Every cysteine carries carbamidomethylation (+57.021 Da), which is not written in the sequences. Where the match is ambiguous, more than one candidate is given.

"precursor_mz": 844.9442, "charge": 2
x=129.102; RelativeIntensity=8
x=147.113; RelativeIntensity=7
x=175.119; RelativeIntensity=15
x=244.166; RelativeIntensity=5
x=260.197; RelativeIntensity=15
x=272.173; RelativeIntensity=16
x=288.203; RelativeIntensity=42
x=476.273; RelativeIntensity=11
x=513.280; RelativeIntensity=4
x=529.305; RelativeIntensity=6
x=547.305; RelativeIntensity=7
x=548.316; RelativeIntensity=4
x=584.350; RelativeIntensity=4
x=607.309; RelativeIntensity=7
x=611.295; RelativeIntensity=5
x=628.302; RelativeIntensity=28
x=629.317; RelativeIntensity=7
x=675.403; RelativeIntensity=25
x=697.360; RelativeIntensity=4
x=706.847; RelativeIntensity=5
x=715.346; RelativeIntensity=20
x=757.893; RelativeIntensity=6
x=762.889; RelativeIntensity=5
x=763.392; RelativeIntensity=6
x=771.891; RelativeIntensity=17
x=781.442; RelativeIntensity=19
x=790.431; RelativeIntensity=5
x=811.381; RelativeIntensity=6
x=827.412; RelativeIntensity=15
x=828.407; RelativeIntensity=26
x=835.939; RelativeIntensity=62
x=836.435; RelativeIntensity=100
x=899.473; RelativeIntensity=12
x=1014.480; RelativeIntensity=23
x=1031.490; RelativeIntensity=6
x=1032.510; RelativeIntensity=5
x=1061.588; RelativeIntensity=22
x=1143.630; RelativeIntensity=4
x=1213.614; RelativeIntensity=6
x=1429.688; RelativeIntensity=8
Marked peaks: 147.11 -> y1 +K, 260.20 -> y2 +I, 476.27 -> y4 +SE, 547.31 -> y5 +A, 675.40 -> y6 +K, 790.43 -> y7 +D, 1061.59 -> y10 +SLA, 513.28 -> b4, 628.30 -> b5 +D, 715.35 -> b6 +S, 828.41 -> b7 +L, 899.47 -> b8 +A, 1014.48 -> b9 +D, 1213.61 -> b11 +KA, 607.31 -> b11++, 1429.69 -> b13 +SE, 771.89 -> b14++ +I, 129.10 -> y1-H2O, 529.31 -> y5-H2O, 811.38 -> b7-NH3, 706.85 -> b13-NH3++, 762.89 -> b14-H2O++, 763.39 -> b14-NH3++, 835.94 -> precursor-H2O++, 836.44 -> precursor-NH3++
Assignment: QREVDSLADKASEIK
Confidence: 99%
Runners-up: n/a
Elemental formula: C70H121N21O27
Calculated mass: 1687.8741 Da
Precursor error: -0.1 ppm
Matched intensity: 73%
Bonds covered: 10 of 14
Residues whose order the peaks leave open: Q1-V4, S12-E13

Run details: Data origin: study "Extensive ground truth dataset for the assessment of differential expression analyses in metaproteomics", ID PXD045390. Digestion was done with trypsin. MS/MS on Orbitrap Exploris 480, fragmentation by HCD.